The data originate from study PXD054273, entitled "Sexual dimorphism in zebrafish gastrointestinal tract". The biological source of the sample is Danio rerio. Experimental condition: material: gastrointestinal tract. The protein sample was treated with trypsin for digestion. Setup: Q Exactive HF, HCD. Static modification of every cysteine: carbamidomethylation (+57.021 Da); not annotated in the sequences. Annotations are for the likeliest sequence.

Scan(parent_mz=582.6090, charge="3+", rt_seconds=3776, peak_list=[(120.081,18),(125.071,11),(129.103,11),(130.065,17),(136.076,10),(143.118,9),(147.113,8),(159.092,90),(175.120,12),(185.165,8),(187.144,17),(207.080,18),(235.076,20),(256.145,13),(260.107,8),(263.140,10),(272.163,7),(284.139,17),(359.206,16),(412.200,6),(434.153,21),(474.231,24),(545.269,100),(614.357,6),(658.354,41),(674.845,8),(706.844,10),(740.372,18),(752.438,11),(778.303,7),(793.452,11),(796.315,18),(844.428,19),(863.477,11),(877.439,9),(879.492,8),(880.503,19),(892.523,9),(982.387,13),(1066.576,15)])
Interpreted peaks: imm(F) = 120.081, imm(Y) = 136.076, y1 = 175.120, a2 = 207.080, b2 = 235.076, y12-CH4SO^2 = 674.845, y12^2 = 706.844, y6 = 740.372, y7 = 877.439
Hits:
1) M(diox)AVGFM(ox)LAHPYGFTR | 40%